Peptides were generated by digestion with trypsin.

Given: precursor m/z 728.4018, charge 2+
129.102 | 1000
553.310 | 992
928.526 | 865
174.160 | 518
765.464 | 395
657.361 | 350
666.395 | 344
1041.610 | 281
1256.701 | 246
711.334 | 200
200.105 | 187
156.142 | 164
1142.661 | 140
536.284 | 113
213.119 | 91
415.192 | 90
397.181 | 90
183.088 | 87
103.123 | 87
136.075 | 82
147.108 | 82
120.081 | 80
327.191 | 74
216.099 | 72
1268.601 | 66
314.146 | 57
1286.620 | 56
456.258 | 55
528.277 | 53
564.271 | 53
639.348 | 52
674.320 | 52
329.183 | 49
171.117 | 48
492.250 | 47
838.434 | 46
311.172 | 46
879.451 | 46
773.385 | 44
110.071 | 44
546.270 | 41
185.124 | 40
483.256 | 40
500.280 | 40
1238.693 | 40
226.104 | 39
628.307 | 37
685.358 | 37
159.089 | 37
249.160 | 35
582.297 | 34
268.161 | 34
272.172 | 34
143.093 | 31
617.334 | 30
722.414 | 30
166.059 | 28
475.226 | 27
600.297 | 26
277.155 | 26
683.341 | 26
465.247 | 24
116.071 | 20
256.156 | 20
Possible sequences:
1. AQNTLYVLPPSPR [secure]
Precursor error: +0.6 ppm; Matched intensity: 54%; Cleavages seen: 9 of 12; Precursor neutral mass: 1454.789 Da
Ion assignments:
  553.310 y5
  928.526 y8
  765.464 y7
  666.395 y6
  1041.610 y9
  1256.701 y11
  200.105 b2
  1142.661 y10
  536.284 y5-NH3
  415.192 b4
  397.181 b4-H2O
  136.075 imm(Y)
  216.099 int. NT
  314.146 b3
  456.258 y4
  528.277 b5
  674.320 b6-NH3
  329.183 int. NTL
  311.172 int. NTL-H2O
  773.385 b7-NH3
  500.280 a5
  1238.693 y11-H2O
  249.160 int. LY-CO
  272.172 y2
  277.155 int. LY